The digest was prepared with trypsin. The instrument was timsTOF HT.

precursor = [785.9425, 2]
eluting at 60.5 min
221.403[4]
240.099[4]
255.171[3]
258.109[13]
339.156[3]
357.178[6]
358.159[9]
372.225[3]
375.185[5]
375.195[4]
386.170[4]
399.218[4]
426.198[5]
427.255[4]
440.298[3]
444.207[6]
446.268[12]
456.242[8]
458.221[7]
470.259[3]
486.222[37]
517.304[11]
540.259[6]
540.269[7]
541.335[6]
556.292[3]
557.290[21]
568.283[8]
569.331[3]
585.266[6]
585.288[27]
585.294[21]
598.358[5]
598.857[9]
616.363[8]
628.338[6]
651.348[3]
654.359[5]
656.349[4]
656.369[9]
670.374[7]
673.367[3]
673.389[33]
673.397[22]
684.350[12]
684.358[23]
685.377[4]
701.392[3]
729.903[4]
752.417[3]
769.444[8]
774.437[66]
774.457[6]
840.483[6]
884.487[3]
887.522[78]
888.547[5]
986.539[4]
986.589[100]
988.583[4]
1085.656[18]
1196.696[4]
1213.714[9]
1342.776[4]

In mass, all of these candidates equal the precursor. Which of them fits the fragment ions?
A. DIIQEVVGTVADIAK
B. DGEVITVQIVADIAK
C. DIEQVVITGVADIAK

C, peptide DIEQVVITGVADIAK. Matched fragment ions of the b and y series: 6 for A, 3 for B and 14 for C.

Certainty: very high
Peak identities: 240.099 int EQ-H2O, 258.109 int EQ, 357.178 int EQV, 358.159 b3, 446.268 y4, 470.259 int IEQV, 486.222 b4, 517.304 y5, 557.290 a5, 585.288 b5, 598.358 y6-H2O, 598.857 y12-NH3 2+, 616.363 y6, 656.369 y7-NH3, 673.389 y7, 684.358 b6, 774.437 y8, 887.522 y9, 986.589 y10, 1085.656 y11, 1196.696 y12-NH3, 1213.714 y12, 1342.776 y13